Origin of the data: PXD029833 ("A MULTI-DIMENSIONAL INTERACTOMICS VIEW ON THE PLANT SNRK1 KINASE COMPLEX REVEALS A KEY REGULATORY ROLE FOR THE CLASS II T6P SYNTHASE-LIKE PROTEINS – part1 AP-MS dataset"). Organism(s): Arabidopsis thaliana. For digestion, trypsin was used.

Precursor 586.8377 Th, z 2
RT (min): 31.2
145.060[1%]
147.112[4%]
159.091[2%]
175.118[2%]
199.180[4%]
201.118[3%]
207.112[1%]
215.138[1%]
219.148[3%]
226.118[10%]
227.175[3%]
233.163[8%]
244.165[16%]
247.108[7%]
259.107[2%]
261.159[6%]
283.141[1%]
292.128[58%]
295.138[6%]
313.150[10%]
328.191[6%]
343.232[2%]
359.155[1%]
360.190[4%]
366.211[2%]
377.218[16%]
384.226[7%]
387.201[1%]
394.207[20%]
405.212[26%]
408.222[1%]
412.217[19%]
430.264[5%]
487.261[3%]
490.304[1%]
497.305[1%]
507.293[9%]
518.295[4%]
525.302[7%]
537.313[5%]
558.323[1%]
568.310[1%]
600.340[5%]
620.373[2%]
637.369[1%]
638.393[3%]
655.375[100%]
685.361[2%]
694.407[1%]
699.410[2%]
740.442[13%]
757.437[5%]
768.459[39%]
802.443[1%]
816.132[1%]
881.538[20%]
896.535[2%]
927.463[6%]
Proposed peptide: SGFIIPQSVPK [very high, 99%]
Mods: none
Elemental formula: C55H89N13O15
Error: +0.6 ppm
Share of listed intensity explained: 74%
Cleavages seen: 9 of 10
Marked peaks: 147.112 y1 | 244.165 y2 | 343.232 y3 | 430.264 y4 | 558.323 y5 | 655.375 y6 | 328.191 y6 2+ | 768.459 y7 | 881.538 y8 | 145.060 b2 | 292.128 b3 | 405.212 b4 | 518.295 b5 | 637.369 y6-H2O | 387.201 b4-H2O | 377.218 a4 | 490.304 a5 | 199.180 int. II-CO | 226.118 int. PQ | 227.175 int. II | 233.163 int. FI-CO | 261.159 int. FI | 295.138 int. PQS-H2O | 313.150 int. PQS | 412.217 int. PQSV